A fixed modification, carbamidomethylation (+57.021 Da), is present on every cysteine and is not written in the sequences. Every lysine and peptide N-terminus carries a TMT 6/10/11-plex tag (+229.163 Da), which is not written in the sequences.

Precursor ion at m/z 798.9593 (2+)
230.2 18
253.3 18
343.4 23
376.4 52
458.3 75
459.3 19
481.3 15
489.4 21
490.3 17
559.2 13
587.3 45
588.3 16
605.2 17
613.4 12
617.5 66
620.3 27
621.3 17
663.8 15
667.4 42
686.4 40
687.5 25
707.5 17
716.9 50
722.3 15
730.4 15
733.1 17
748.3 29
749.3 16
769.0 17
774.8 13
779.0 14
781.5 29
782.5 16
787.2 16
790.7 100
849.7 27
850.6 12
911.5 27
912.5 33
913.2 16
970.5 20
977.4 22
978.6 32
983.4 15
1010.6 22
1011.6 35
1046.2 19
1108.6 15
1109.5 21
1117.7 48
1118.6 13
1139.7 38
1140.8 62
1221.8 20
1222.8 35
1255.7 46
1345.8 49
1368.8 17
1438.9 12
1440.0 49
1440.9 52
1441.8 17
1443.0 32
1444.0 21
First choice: IDEVYQMLK, 99%
Elemental formula: C67[13C]8H123N13[15N]2O20S
Monoisotopic mass: 1595.8999 Da
Matched intensity: 29%
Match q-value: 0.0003
Neutral mass: 1595.904 Da
Labelled peaks: y1 = 376.4, y2 = 489.4, y3 = 620.3, y4 = 748.3, y5 = 911.5, y6 = 1010.6, y7 = 1139.7, b1 = 343.4, b2 = 458.3, b3 = 587.3, b4 = 686.4, b6 = 977.4, b7 = 1108.6, b8 = 1221.8, a3 = 559.2, b2 13C = 459.3, b3 13C = 588.3, y4 13C = 749.3

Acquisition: Source species: Paratrimastix pyriformis. The sample: material: cells; tmt channels: differential centrifugation subcellular fractions (LOPIT). For digestion, trypsin was used. Fragmentation was carried out by CID, with Orbitrap Fusion as the instrument. The fragment scans are low resolution (about ±0.5 m/z).